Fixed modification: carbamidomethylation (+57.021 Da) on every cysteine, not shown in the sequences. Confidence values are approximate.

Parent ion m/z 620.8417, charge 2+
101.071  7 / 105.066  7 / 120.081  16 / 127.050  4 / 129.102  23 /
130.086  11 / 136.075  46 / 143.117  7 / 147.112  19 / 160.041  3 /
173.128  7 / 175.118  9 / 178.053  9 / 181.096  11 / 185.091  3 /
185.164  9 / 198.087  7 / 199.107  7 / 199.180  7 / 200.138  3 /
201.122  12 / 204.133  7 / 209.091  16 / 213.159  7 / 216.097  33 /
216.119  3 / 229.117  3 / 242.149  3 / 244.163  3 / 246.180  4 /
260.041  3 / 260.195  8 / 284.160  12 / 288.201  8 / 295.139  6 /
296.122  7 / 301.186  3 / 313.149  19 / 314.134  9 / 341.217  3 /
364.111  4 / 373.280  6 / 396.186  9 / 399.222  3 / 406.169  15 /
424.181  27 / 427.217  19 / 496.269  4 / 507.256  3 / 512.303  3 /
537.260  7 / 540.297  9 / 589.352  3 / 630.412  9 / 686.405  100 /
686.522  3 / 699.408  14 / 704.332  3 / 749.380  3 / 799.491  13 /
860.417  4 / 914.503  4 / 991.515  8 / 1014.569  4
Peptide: EPSQIPSEILK, 0.99
Calculated monoisotopic mass: 1239.6711 Da; Precursor error: -1.8 ppm; Share of listed intensity explained: 48%; Neutral mass: 1239.669 Da; Order not shown by the fragments: E1-P2, S7-E8
Fragment matches: {"imm(Q)": 101.07, "y1-H2O": 129.10, "y1-NH3": 130.09, "y1": 147.11, "a2": 199.11, "b2-H2O": 209.09, "y2": 260.20, "int PSQ-H2O": 295.14, "b3-H2O": 296.12, "int PSQ": 313.15, "b3": 314.13, "y3": 373.28, "b4-H2O": 424.18, "int IPSE": 427.22, "b5-H2O": 537.26, "int PSEIL": 540.30, "y5": 589.35, "y6": 686.41, "y7": 799.49, "y9": 1014.57}

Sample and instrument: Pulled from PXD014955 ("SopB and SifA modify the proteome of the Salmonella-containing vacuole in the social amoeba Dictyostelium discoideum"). Species in the dataset: Dictyostelium discoideum and Salmonella enterica subsp. enterica serovar Typhimurium str. 14028S. Recorded for this sample: fraction: gel slice 4. The peptides result from digestion with trypsin. Spectra were recorded on Q Exactive using HCD fragmentation.